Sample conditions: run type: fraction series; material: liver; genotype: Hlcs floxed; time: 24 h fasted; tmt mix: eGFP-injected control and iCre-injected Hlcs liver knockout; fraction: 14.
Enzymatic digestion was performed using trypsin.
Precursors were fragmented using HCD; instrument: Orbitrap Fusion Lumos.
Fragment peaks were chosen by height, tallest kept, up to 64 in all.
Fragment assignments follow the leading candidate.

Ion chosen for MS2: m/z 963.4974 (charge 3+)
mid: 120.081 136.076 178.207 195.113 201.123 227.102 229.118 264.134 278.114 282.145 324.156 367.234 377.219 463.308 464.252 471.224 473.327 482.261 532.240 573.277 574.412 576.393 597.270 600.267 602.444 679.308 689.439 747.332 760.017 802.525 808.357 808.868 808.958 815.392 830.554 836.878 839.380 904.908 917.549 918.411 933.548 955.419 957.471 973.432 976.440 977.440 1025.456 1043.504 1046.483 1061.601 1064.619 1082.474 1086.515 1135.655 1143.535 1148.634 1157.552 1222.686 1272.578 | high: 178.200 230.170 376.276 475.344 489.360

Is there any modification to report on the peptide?
Yes, the following: a TMT 6/10/11-plex tag on K24.

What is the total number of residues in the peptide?
Residue count: 24.

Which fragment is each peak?
376.28 = y1 +K[TMT6plex]; 475.34 = y2 +V; 574.41 = y3 +V; 689.44 = y4 +D; 802.53 = y5 +L; 917.55 = y6 +D; 1064.62 = y7 +F; 1135.66 = y8 +A; 1222.69 = y9 +S; 808.96 = y13++; 227.10 = b2 +EP; 324.16 = b3 +P; 973.43 = b8; 1086.52 = b9 +I; 1157.55 = b10 +A; 1272.58 = b11 +D; 532.24 = b5-H2O; 679.31 = b6-H2O; 808.36 = b7-H2O; 955.42 = b8-H2O; 195.11 = int PP; 201.12 = int SI; 229.12 = int DL; 264.13 = int PPS-H2O; 282.15 = int PPS; 471.22 = int PPEF; 482.26 = int PPSIS; 600.27 = int PPEFE; 747.33 = int PPEFEF; 120.08 = immonium F; 230.17 = whole tag

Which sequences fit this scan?
  EPPPEFEFIADPPSISAFDLDVVK[TMT6plex] (prob. 99%)

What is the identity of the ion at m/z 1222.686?
Ion y9 is the peak at m/z 1222.686: the last 9 residues (SAFDLDVVK), charge 1+.

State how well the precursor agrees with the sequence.
The theoretical value, m/z 963.4984, yields a relative error of -1.1 ppm.

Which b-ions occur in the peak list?
b2, b3, b8, b9, b10 and b11.